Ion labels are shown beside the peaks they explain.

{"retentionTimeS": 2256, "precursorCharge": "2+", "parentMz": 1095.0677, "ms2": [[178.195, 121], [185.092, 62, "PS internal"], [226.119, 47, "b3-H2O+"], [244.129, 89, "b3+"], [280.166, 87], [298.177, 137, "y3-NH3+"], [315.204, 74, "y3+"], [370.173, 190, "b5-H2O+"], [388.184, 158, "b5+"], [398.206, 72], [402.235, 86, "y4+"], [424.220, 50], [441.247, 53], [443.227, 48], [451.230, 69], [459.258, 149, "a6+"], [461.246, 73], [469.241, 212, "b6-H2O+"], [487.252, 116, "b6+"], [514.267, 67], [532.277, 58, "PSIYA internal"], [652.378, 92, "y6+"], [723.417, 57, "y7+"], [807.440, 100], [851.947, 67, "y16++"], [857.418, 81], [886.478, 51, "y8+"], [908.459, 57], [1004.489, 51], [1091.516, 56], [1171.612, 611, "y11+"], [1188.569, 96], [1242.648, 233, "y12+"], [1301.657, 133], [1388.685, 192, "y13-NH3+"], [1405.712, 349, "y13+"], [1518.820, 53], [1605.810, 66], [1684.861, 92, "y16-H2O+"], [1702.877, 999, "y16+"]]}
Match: AATSGVPSIYAPSTYAHLSPAK (99%)
Modified residues: none | Elemental formula: C99H153N25O31 | Theoretical neutral mass: 2188.1164 Da | Precursor mass error: +2.0 ppm | Explained intensity: 76% | Precursor neutral mass: 2188.121 Da | Order taken from the database: A1-T3, S4-G5, P7-I9, P12-T14, H17-L18, P20-K22

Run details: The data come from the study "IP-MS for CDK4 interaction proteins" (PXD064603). The analysed material came from Homo sapiens. Flag immunoprecipitation-mass spectrometry was used to find proteins that interact with CDK4, seeking deubiquitinases that control CDK4 stability. HEK-293T cells were transfected with Flag-tagged CDK4 or an empty Flag vector and the anti-Flag pull-downs were compared. Experimental condition: strain: HEK-293T; material: cells; genotype: Flag-CDK4 overexpression; treatment: anti-Flag immunoprecipitation; time: 48 h after transfection; extract: Flag M2-agarose pull-down, SDS-PAGE. Digestion of the proteins employed trypsin. The fragmentation method was HCD, and the measurements were made on Orbitrap Fusion Lumos.